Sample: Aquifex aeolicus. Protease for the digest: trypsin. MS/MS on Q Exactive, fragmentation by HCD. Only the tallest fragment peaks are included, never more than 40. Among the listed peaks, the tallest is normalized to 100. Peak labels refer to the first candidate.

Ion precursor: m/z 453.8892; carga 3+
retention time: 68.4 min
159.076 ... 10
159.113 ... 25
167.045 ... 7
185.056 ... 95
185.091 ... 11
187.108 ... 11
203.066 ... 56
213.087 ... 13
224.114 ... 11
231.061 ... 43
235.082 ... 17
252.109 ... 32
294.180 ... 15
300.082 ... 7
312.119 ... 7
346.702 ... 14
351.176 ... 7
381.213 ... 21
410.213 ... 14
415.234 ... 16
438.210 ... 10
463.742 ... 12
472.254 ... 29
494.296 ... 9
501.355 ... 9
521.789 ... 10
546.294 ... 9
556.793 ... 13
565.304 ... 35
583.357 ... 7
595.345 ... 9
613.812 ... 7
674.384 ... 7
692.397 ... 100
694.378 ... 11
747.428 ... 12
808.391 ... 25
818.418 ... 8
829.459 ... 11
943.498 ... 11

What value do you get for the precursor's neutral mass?
Evaluating 3 × (m/z − 1.00728) gives 1358.646 Da.

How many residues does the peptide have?
It contains 12 residues.

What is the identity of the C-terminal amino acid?
That is lysine (K).

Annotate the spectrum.
294.180 → y2 +FK
381.213 → y3 +S
494.296 → y4 +L
595.345 → y5 +T
692.397 → y6 +P
346.702 → y6²⁺
829.459 → y7 +H
415.234 → y7²⁺
943.498 → y8 +N
472.254 → y8²⁺
521.789 → y9²⁺ +V
565.304 → y10²⁺ +S
231.061 → b2 +DD
674.384 → y6-H2O
463.742 → y8-NH3²⁺
556.793 → y10-NH3²⁺
613.812 → y11-H2O²⁺
300.082 → b3-H2O
203.066 → a2
159.113 → int SV-CO
187.108 → int SV
224.114 → int NH-CO
252.109 → int NH
351.176 → int VNH
438.210 → int SVNH
546.294 → int PTLSF

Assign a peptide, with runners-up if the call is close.
  DDSVNHPTLSFK: 0.99

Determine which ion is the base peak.
The peak at m/z 692.397 is the ion y6, which here means the last 6 residues (PTLSFK), charge 1+.

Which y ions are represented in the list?
y2, y3, y4, y5, y6, y7, y8, y9 and y10.

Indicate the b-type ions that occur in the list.
b2.

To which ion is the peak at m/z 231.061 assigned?
Identity of m/z 231.061: b2 - the first 2 residues (DD), charge 1+.